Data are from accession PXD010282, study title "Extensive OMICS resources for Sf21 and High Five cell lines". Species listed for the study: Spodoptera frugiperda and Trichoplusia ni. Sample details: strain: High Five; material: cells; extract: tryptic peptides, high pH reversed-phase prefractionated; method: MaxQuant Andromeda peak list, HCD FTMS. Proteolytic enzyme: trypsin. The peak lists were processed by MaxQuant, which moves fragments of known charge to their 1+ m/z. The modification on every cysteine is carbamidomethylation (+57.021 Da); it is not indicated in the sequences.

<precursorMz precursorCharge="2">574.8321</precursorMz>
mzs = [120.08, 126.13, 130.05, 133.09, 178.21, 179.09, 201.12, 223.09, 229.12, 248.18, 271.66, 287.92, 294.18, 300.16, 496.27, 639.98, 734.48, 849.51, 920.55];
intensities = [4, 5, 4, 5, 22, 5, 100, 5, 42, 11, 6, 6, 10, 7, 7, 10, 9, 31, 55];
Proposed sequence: DLADIITLFK
ID confidence: 0.90
Chemical formula: C54H89N11O16
Monoisotopic mass: 1147.6489 Da
Precursor error: +0.7 ppm
Bond coverage: 4 of 9
Protein: Uncharacterized protein LOC126912627 (LOC126912627, A0A9R0E943)
Protein positions: 78-87
Taxon: Spodoptera frugiperda
Measured neutral mass: 1147.650 Da
Order not shown by the fragments: D1-L2, I5-L8, F9-K10
Ions assigned:
120.08 immonium F
201.12 a2
229.12 b2
294.18 y2
300.16 b3
734.48 y6
849.51 y7
920.55 y8